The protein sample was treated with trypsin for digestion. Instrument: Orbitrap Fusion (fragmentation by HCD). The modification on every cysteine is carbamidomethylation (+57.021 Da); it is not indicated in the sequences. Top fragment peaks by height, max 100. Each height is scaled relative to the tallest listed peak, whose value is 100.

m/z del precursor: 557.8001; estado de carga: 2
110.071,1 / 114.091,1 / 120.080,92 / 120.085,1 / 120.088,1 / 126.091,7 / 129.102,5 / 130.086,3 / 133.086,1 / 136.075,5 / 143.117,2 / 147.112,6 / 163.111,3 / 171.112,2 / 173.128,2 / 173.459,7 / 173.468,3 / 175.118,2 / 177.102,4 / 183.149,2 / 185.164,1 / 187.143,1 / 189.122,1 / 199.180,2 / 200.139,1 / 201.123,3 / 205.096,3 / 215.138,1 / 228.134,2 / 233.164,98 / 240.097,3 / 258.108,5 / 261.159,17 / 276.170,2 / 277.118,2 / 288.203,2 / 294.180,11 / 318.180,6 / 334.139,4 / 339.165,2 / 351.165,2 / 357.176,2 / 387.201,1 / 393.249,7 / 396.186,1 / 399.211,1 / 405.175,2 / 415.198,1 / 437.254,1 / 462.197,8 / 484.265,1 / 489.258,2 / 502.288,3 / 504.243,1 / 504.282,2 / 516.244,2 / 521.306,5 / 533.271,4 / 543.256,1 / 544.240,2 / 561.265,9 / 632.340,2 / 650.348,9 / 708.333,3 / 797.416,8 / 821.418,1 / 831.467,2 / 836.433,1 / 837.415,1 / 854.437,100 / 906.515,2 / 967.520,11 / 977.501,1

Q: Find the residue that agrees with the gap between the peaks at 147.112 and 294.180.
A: It works out to 147.068, which fits phenylalanine (F) (residue mass 147.068).

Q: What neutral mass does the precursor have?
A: (m/z − 1.00728) × 2 = 1113.586 Da.

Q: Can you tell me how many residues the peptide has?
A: Its length is 9 residues.

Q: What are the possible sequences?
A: FLGFEQVFK
Chance of being right: 99%

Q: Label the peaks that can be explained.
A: 120.08 [immonium F], 129.10 [y(1)-H2O], 130.09 [y(1)-NH3], 143.12 [internal LG-CO], 147.11 [y(1)], 171.11 [internal LG], 177.10 [internal GF-CO], 200.14 [internal QV-CO], 205.10 [internal GF], 228.13 [internal QV], 233.16 [a(2)], 240.10 [internal EQ-H2O], 258.11 [internal EQ], 261.16 [b(2)], 276.17 [y(2)-H2O], 277.12 [internal FE], 294.18 [y(2)], 318.18 [b(3)], 334.14 [internal GFE], 339.17 [internal EQV-H2O], 357.18 [internal EQV], 393.25 [y(3)], 399.21 [y(6)++], 405.18 [internal FEQ], 462.20 [internal GFEQ], 484.27 [y(8)++], 504.24 [internal FEQV], 504.28 [y(4)-NH3], 521.31 [y(4)], 632.34 [y(5)-H2O], 650.35 [y(5)], 797.42 [y(6)], 821.42 [b(7)], 836.43 [y(7)-H2O], 837.42 [y(7)-NH3], 854.44 [y(7)], 967.52 [y(8)]

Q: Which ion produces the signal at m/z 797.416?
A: That's y(6) at m/z 797.416, in other words the last 6 residues (FEQVFK), charge 1+.

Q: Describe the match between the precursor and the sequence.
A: The calculated value is m/z 557.8002, and the resulting error is -0.2 ppm.